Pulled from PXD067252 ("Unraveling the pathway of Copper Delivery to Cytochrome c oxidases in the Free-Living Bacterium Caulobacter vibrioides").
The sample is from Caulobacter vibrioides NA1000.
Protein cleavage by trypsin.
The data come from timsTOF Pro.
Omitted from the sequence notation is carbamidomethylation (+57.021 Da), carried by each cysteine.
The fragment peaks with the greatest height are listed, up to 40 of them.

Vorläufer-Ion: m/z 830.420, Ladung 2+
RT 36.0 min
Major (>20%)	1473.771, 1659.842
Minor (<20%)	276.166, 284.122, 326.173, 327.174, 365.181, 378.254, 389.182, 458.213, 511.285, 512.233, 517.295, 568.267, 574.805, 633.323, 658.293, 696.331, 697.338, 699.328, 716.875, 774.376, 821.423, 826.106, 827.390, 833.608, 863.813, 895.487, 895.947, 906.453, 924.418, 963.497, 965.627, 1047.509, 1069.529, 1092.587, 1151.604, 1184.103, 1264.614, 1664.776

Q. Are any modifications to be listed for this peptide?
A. No, none to report.

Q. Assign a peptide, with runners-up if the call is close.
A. GEPIDGKGPIQYTER
Certainty: 99%
Alternatives: -

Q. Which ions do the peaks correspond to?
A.
y13	1473.771
y8	963.497
y7	906.453
y10²⁺	574.805
internal-PIDGK	511.285
y4	568.267
prec-H2O²⁺	821.423
b5	512.233
b7	697.338
y5	696.331
b3	284.122
b11	1092.587
internal-PID	326.173

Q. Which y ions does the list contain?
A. y4, y5, y7, y8, y10 and y13.

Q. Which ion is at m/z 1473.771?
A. m/z: 1473.771 | Ion: y13 | Description: the last 13 residues (PIDGKGPIQYTER), charge 1+

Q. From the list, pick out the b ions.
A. b3, b5, b7 and b11.